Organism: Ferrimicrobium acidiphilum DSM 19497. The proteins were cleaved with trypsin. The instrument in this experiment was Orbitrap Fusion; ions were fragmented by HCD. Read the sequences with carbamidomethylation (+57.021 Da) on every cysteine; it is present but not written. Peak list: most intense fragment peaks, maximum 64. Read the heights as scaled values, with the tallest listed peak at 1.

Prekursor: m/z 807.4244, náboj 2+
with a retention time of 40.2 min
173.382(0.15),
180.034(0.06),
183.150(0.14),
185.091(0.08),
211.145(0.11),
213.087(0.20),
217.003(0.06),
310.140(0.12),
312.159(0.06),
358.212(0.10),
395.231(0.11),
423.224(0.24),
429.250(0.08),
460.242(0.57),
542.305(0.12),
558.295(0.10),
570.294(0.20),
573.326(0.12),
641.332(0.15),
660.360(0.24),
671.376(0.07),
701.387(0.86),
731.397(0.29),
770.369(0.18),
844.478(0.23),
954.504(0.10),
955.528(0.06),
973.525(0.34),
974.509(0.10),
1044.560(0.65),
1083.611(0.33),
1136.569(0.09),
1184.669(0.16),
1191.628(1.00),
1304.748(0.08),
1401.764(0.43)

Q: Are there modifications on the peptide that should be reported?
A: No modification to report.

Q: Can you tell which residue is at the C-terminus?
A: Lysine [K].

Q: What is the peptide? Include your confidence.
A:
1) PDPIFAEIASLPSEK (99%)

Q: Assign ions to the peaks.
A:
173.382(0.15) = unassigned,
180.034(0.06) = unassigned,
183.150(0.14) = internal PI-CO,
185.091(0.08) = a2,
211.145(0.11) = internal PI,
213.087(0.20) = b2,
217.003(0.06) = unassigned,
310.140(0.12) = b3,
312.159(0.06) = unassigned,
358.212(0.10) = internal PIF,
395.231(0.11) = a4,
423.224(0.24) = b4,
429.250(0.08) = internal PIFA,
460.242(0.57) = y4,
542.305(0.12) = unassigned,
558.295(0.10) = internal PIFAE,
570.294(0.20) = b5,
573.326(0.12) = y5,
641.332(0.15) = b6,
660.360(0.24) = y6,
671.376(0.07) = internal PIFAEI,
701.387(0.86) = y13 2+,
731.397(0.29) = y7,
770.369(0.18) = b7,
844.478(0.23) = y8,
954.504(0.10) = b9,
955.528(0.06) = unassigned,
973.525(0.34) = y9,
974.509(0.10) = unassigned,
1044.560(0.65) = y10,
1083.611(0.33) = unassigned,
1136.569(0.09) = unassigned,
1184.669(0.16) = unassigned,
1191.628(1.00) = y11,
1304.748(0.08) = unassigned,
1401.764(0.43) = y13

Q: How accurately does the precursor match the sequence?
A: By calculation the m/z is 807.4247, which means an error of -0.4 ppm.

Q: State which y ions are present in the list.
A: y4, y5, y6, y7, y8, y9, y10, y11 and y13.

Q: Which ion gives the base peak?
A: m/z 1191.628 corresponds to y11, i.e. the last 11 residues (FAEIASLPSEK), charge 1+.